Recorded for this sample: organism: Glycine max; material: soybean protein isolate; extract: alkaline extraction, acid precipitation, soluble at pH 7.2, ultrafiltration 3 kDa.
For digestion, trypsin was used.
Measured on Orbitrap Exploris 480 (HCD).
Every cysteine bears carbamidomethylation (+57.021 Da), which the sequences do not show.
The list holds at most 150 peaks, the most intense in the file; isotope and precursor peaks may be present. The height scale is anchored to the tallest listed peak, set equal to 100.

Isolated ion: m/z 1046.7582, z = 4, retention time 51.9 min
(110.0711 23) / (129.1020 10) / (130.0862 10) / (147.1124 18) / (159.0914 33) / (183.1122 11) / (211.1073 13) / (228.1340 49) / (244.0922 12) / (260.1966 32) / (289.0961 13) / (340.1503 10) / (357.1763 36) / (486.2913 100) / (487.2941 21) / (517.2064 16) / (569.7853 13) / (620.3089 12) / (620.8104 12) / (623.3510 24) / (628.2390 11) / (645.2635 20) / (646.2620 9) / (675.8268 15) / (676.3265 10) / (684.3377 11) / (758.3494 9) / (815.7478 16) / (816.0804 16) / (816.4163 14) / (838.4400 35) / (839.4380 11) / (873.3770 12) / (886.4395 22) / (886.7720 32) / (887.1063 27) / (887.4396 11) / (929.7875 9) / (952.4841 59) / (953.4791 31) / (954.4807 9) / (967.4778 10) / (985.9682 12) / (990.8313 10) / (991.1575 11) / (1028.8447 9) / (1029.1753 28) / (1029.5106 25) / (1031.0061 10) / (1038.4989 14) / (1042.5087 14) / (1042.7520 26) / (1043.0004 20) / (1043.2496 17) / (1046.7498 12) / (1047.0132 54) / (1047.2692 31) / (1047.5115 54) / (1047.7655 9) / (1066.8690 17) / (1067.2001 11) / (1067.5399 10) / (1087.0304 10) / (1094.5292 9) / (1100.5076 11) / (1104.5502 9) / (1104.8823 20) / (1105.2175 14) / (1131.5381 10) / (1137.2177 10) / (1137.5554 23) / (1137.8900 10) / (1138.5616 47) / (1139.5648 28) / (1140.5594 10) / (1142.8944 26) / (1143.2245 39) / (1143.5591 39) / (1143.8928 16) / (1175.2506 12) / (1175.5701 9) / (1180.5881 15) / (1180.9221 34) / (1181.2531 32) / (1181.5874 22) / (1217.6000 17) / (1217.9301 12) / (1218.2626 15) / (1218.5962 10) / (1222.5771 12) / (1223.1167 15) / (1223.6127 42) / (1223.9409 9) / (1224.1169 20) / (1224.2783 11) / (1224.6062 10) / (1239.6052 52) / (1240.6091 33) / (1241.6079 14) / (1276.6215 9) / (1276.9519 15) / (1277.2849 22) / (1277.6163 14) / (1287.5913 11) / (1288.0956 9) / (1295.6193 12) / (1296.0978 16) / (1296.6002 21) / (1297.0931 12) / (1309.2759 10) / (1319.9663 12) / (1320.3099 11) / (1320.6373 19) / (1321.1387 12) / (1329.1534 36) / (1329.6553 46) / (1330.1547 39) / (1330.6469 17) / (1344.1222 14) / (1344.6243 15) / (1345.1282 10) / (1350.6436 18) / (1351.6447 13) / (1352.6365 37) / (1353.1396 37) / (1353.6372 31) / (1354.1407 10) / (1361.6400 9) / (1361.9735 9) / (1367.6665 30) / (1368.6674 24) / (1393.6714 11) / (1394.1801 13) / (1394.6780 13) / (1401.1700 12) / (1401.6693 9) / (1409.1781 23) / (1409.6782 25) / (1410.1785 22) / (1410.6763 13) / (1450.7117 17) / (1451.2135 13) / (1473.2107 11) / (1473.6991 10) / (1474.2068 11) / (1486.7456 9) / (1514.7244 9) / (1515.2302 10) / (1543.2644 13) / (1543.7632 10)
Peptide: LNECQLN[Deamidated]NLNALEPDHRVESEGGLIQTWNSQHPELK [90%]; LNECQLNN[Deamidated]LNALEPDHRVESEGGLIQTWNSQHPELK [5%]
The doubt is over which residue is modified.
Modified residues: deamidation on N7; Molecular formula: C178H279N53O62S; Precursor mass error: +0.2 ppm; Share of listed intensity explained: 78%; Taxon: Glycine max; Order not fixed by the main ion series: L1-N2, N8-L9, A11-L12, P14-D15, H16-G23, S30-Q31, P33-E34
Annotated peaks, assuming the first:
110.0711: imm(H)
129.1020: y1-H2O
130.0862: y1-NH3
147.1124: y1
159.0914: imm(W)
211.1073: b2-NH3
228.1340: b2
244.0922: internal NE
260.1966: y2
289.0961: internal CQ
340.1503: b3-NH3
357.1763: b3
486.2913: y4
487.2941: y4 13C
517.2064: b4
569.7853: y9++
620.3089: y10++
620.8104: y10++ 13C
623.3510: y5
628.2390: b5-NH3
645.2635: b5
646.2620: b5 13C
675.8268: y11-NH3++
676.3265: y11-NH3++ 13C
684.3377: y11++
758.3494: b6
815.7478: y21+++
816.0804: y21+++ 13C
816.4163: y21+++ 13C2
838.4400: y7
839.4380: y7 13C
873.3770: b7
886.4395: y23+++
886.7720: y23+++ 13C
887.1063: y23+++ 13C2
887.4396: y23+++ 13C3
952.4841: y8
953.4791: y8 13C
954.4807: y8 13C2
990.8313: y26+++
991.1575: y26+++ 13C
1028.8447: y27+++
1029.1753: y27+++ 13C
1029.5106: y27+++ 13C2
1042.5087: p-NH3++++
1042.7520: p-NH3++++ 13C
1043.0004: p-NH3++++ 13C2
1043.2496: p-NH3++++ 13C3
1046.7498: p++++
1100.5076: b9
1104.5502: y29+++
1104.8823: y29+++ 13C
1105.2175: y29+++ 13C2
1138.5616: y9
1139.5648: y9 13C
1140.5594: y9 13C2
1142.8944: y30+++
1143.2245: y30+++ 13C
1143.5591: y30+++ 13C2
1143.8928: y30+++ 13C3
1180.5881: y31+++
1180.9221: y31+++ 13C
1181.2531: y31+++ 13C2
1181.5874: y31+++ 13C3
1222.5771: y10-NH3
1223.1167: y21++
1223.6127: y21++ 13C
1224.1169: y21++ 13C2
1239.6052: y10
1240.6091: y10 13C
1241.6079: y10 13C2
1276.6215: y33+++
1276.9519: y33+++ 13C
1277.2849: y33+++ 13C2
1277.6163: y33+++ 13C3
1287.5913: b23-NH3++
1288.0956: b23-NH3++ 13C
1296.0978: b23++
1296.6002: b23++ 13C
1297.0931: b23++ 13C2
1329.1534: y23++
1329.6553: y23++ 13C
1330.1547: y23++ 13C2
1330.6469: y23++ 13C3
1344.1222: b24-NH3++
1344.6243: b24-NH3++ 13C
1345.1282: b24-NH3++ 13C2
1350.6436: y11-NH3
1351.6447: y11-NH3 13C
1352.6365: b24++
1353.1396: b24++ 13C
1353.6372: b24++ 13C2
1354.1407: b24++ 13C3
1367.6665: y11
1368.6674: y11 13C
1393.6714: y24++
1394.1801: y24++ 13C
1394.6780: y24++ 13C2
1409.1781: b25++
1409.6782: b25++ 13C
1410.1785: b25++ 13C2
1410.6763: b25++ 13C3
1473.2107: b26++
1514.7244: b27-H2O++
1515.2302: b27-H2O++ 13C